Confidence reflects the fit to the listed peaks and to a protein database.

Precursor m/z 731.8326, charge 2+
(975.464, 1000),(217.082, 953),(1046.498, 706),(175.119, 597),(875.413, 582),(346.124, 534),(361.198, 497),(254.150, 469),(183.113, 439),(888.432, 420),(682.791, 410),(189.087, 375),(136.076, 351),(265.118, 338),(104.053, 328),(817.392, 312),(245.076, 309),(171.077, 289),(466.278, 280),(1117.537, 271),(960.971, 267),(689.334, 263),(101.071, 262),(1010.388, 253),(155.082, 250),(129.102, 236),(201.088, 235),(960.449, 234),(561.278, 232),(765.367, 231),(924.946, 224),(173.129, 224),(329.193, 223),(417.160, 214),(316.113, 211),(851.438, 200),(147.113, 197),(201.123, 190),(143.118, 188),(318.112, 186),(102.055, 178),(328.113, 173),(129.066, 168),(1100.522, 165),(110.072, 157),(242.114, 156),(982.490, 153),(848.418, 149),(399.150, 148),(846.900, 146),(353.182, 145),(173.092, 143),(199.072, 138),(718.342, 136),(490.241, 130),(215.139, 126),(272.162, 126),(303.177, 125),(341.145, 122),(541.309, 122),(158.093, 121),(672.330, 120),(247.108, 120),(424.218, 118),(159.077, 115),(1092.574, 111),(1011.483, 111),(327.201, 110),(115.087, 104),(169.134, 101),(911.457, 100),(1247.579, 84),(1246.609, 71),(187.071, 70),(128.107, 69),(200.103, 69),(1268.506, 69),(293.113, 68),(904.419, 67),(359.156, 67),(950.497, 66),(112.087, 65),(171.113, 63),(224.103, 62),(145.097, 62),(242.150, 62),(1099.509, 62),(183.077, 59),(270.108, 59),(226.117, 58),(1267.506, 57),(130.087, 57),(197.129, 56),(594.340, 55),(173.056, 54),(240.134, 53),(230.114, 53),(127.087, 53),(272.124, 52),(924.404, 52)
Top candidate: TDEAASAQQAEWR (confidence 99%)
PTMs: none; Chemical formula: C60H91N19O24; Mass error: +1.5 ppm; Explained intensity: 40%; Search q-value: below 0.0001; Precursor neutral mass: 1461.651 Da
Ions assigned: y8 = 975.464, b2 = 217.082, y9 = 1046.498, y1 = 175.119, b3 = 346.124, y2 = 361.198, y7 = 888.432, a2 = 189.087, y6 = 817.392, y10 = 1117.537, y5 = 689.334, imm Q = 101.071, y4 = 561.278, b4 = 417.160, int DEA = 316.113, imm E = 102.055, b3-H2O = 328.113, b4-H2O = 399.150, b2-H2O = 199.072, y3 = 490.241, y1-NH3 = 158.093, int EAAS = 359.156, imm R-NH3 = 112.087, int AAS = 230.114, int EAA = 272.124

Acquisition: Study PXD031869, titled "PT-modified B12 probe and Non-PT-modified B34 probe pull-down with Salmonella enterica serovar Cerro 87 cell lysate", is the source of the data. Organism: Salmonella enterica subsp. enterica serovar Cerro. Conditions of this sample: strain: Cerro 87; material: cell lysate pull-down; medium: LB; treatment: PT-modified DNA probe B12 pull-down. The protease here was trypsin. The instrument was Q Exactive.